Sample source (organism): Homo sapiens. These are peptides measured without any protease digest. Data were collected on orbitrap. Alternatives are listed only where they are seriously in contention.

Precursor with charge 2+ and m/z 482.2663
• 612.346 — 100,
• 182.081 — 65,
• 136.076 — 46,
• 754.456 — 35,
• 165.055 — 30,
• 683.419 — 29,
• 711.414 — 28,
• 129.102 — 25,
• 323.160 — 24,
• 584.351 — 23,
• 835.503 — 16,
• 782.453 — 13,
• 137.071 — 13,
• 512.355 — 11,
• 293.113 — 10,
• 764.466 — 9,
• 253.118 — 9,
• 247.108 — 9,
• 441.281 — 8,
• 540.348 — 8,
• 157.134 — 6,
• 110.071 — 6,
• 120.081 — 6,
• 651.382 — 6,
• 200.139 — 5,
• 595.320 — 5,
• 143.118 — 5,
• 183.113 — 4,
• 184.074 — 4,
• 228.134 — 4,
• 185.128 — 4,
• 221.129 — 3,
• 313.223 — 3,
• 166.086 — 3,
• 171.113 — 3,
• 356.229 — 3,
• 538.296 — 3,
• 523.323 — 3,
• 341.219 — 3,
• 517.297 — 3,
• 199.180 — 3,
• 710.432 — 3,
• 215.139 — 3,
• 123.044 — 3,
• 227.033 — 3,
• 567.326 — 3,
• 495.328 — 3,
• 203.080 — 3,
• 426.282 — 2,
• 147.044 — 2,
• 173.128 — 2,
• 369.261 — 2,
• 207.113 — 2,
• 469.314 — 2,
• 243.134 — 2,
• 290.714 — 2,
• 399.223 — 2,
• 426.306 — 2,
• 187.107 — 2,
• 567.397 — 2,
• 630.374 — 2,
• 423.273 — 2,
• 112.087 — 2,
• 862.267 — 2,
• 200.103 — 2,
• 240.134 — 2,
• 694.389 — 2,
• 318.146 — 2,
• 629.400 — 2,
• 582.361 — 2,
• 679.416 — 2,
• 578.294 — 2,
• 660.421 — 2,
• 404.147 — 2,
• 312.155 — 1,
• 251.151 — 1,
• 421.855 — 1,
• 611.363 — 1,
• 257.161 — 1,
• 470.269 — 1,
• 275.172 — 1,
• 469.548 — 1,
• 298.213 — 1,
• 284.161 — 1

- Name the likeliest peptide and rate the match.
  RVLGGEVAY (high)

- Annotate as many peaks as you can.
  182.081 y1 +Y | 253.118 y2 +A | 369.261 b3 +RVL | 426.282 b4 +G | 612.346 b6 +GE | 711.414 b7 +V | 782.453 b8 +A | 595.320 b6-NH3 | 694.389 b7-NH3 | 584.351 a6 | 683.419 a7 | 754.456 a8 | 143.118 internal-LG-CO | 171.113 internal-LG | 228.134 internal-LGG | 112.087 imm(R-NH3) | 136.076 imm(Y)

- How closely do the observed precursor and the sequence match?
  Calculated m/z: 482.2665; error: -0.5 ppm.

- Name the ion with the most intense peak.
  That's b6 at m/z 612.346, in other words the first 6 residues (RVLGGE), charge 1+.

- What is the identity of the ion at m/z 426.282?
  At m/z 426.282: b4, corresponding to the first 4 residues (RVLG), charge 1+.